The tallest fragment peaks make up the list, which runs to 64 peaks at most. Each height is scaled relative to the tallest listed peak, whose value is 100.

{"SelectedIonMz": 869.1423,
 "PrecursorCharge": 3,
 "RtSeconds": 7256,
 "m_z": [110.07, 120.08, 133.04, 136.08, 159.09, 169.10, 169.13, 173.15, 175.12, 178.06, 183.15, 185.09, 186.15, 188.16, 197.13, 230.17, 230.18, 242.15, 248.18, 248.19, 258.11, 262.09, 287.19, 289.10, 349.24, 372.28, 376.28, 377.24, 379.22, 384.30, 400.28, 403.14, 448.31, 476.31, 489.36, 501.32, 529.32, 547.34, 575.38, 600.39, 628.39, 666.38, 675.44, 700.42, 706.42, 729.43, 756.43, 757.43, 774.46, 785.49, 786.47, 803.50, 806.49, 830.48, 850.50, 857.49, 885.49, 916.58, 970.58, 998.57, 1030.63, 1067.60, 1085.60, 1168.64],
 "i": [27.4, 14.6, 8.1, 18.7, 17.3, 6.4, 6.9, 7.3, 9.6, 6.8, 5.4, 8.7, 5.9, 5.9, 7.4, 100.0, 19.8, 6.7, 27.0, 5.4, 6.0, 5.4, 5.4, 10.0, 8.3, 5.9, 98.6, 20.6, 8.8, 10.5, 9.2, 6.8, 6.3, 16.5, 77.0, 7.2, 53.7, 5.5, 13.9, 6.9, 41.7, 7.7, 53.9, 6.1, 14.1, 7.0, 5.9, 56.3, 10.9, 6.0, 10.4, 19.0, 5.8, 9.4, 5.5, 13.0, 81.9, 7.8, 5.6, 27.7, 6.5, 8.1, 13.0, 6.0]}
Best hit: (tmt)-GLEVEQLSTTC(cam)QNLQWLK(tmt), 0.99
Modifications: a TMT 6/10/11-plex tag on the N-terminus, carbamidomethylation on C11 and a TMT 6/10/11-plex tag on K18
Theoretical neutral mass: 2604.3987 Da
Precursor error: +2.4 ppm
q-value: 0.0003
Peak assignments: 133.04 imm(C(cam)) | 159.09 imm(W) | 230.17 whole tag | 242.15 int(QL) | 258.11 int(EQ) | 262.09 int(TC(cam)) | 287.19 b1 | 289.10 int(C(cam)Q) | 372.28 a2 | 376.28 y1 | 400.28 b2 | 403.14 int(C(cam)QN) | 489.36 y2 | 501.32 a3 | 529.32 b3 | 600.39 a4 | 628.39 b4 | 675.44 y3 | 729.43 a5 | 757.43 b5 | 785.49 y4-H2O | 786.47 y4-NH3 | 803.50 y4 | 857.49 a6 | 885.49 b6 | 916.58 y5 | 970.58 a7 | 998.57 b7 | 1030.63 y6 | 1067.60 b8-H2O | 1085.60 b8 | 1168.64 b9-H2O

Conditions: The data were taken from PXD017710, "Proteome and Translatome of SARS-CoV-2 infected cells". Species: Homo sapiens. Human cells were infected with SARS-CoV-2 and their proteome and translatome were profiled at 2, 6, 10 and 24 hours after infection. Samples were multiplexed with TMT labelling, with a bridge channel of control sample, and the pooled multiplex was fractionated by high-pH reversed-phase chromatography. Experimental condition: run type: fraction series; material: cells; fraction: 6. Cleaved with trypsin. Mass spectrometer Q Exactive HF, fragmentation HCD.